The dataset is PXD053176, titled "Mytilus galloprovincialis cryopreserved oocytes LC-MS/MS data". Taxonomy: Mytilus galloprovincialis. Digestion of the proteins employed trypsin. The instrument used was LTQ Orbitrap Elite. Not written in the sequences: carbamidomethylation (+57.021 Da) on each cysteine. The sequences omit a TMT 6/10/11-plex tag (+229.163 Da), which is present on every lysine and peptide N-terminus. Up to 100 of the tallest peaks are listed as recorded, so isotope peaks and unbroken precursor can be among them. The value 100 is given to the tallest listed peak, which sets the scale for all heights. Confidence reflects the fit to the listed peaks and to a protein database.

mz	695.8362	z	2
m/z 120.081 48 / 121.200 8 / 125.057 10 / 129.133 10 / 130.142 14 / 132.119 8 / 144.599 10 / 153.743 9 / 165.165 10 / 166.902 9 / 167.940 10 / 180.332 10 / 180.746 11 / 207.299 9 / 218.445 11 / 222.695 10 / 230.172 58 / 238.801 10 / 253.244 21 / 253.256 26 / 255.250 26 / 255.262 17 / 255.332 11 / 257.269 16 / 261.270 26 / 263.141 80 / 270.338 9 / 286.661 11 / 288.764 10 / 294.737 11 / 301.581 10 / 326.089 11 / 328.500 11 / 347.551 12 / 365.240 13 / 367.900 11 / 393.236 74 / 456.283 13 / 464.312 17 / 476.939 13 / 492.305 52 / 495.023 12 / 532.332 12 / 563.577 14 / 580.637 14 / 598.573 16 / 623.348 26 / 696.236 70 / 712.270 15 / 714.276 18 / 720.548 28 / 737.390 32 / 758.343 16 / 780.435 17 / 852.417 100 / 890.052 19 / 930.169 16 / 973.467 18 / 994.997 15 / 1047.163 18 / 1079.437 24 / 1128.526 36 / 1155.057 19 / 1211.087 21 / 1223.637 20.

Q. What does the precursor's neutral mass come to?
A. The expression (m/z − 1.00728) × 2 evaluates to 1389.658 Da.

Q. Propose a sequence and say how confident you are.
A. YVMNDFEPF (90%)

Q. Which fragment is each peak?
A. 120.08 is immonium F | 129.13 is reporter | 130.14 is reporter | 230.17 is cleaved tag | 263.14 is y2 | 365.24 is a1 | 393.24 is b1 | 464.31 is a2 | 492.31 is b2 | 623.35 is b3 | 737.39 is b4 | 852.42 is b5 | 1128.53 is b7

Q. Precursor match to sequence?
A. That is an error of +7.2 ppm, since the calculated m/z is 695.8312.

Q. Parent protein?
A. Vitellogenin (MGAL_10B083961, A0A8B6F3S5), residues 2149 to 2157.

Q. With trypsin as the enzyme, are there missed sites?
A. It has none.

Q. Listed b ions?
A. b1, b2, b3, b4, b5 and b7.